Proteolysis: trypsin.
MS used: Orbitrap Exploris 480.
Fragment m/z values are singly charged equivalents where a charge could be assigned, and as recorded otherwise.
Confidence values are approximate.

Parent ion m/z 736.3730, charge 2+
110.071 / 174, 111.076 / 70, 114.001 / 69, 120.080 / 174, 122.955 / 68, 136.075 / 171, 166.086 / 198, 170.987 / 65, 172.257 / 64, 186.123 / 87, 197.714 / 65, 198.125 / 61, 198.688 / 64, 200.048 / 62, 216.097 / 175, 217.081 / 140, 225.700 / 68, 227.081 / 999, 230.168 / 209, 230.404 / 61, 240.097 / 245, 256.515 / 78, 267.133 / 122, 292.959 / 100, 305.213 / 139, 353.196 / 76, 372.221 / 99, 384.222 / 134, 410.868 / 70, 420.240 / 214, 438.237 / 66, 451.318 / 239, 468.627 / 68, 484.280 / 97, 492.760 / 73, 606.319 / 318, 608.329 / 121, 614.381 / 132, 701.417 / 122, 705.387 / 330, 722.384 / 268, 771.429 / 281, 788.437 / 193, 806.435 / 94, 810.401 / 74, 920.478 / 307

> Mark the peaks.
y1 166.086
y2 267.133
b1 420.240
b2 606.319
b3 705.387
b4 806.435
b5 920.478
imm F 120.080
tag ion 305.213

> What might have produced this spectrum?
(+304.21)-DWVTNVADTF
Confidence: confident

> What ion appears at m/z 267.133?
It is y2 at m/z 267.133: the last 2 residues (TF), charge 1+.

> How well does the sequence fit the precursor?
The calculated m/z comes out at 736.3731, for an error of -0.1 ppm.